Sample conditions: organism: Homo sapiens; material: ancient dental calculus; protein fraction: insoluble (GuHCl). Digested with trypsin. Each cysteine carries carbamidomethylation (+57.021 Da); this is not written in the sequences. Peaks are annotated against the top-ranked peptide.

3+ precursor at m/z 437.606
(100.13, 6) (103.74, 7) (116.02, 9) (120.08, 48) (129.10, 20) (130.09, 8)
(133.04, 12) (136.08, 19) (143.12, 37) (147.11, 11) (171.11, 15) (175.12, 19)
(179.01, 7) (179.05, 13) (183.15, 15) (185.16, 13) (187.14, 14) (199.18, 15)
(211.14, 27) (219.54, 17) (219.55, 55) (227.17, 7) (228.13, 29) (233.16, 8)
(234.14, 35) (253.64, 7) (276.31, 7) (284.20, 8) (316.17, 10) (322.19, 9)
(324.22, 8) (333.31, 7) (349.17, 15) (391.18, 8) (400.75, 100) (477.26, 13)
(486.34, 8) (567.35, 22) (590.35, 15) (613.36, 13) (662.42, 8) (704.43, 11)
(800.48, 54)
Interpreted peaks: 147.11 [y1], 234.14 [y2], 349.17 [y3], 477.26 [y4], 590.35 [y5], 800.48 [y7], 400.75 [y7^2+], 228.13 [b3], 129.10 [y1-H2O], 130.09 [y1-NH3], 284.20 [int(GIL)], 324.22 [int(LPL)], 567.35 [int(PLIKN[Deamidated])]
Suggested sequence: GGILGLPLIKN[Deamidated]SK (almost certain, 98%)
Matched intensity: 43%
Bond coverage: 7 of 12
Residues the ladder does not order: G1-I3, L4-L6, P7-L8